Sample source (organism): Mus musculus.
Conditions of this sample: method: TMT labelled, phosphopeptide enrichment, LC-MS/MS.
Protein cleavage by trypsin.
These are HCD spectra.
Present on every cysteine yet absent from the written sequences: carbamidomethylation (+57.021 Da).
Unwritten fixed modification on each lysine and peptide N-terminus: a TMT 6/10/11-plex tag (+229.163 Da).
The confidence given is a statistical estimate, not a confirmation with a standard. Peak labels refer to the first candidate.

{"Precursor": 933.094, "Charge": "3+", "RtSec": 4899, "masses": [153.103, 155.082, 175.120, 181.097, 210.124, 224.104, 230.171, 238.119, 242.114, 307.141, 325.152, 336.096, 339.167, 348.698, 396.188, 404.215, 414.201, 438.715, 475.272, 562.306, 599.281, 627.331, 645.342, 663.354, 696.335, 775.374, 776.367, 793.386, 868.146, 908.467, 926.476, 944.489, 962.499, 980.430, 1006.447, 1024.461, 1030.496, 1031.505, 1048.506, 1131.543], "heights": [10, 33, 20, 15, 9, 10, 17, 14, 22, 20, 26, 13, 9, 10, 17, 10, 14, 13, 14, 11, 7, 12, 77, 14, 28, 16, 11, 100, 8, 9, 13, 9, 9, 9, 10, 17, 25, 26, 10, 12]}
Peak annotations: 175.120 = y1 +R; 599.281 = y5; 696.335 = y6 +P; 793.386 = y7 +P; 1048.506 = y10 +PGT; 475.272 = b3 +SGT; 562.306 = b4 +S; 663.354 = b5 +T; 775.374 = y7-H2O; 776.367 = y7-NH3; 438.715 = y8-H2O++; 1030.496 = y10-H2O; 1131.543 = y11-H3PO4; 645.342 = b5-H2O; 944.489 = b8-H3PO4; 1024.461 = b8-H2O; 155.082 = PG internal; 224.104 = PGS-H2O internal; 242.114 = PGS internal; 336.096 = T[Phospho]PG internal; 414.201 = PGSTA internal; 230.171 = intact tag; 1031.505 = y10-H2O 13C
Match: SGTSTPTT[Phospho]PGSTAIT[Phospho]PGTPPSYSSR
Estimated confidence: 20%
Other possibilities: SGTSTPTTPGS[Phospho]TAIT[Phospho]PGTPPSYSSR, 15%; SGTSTPTTPGST[Phospho]AIT[Phospho]PGTPPSYSSR, 10%; SGTSTPTT[Phospho]PGSTAITPGT[Phospho]PPSYSSR, 10%
Measured neutral mass: 2796.260 Da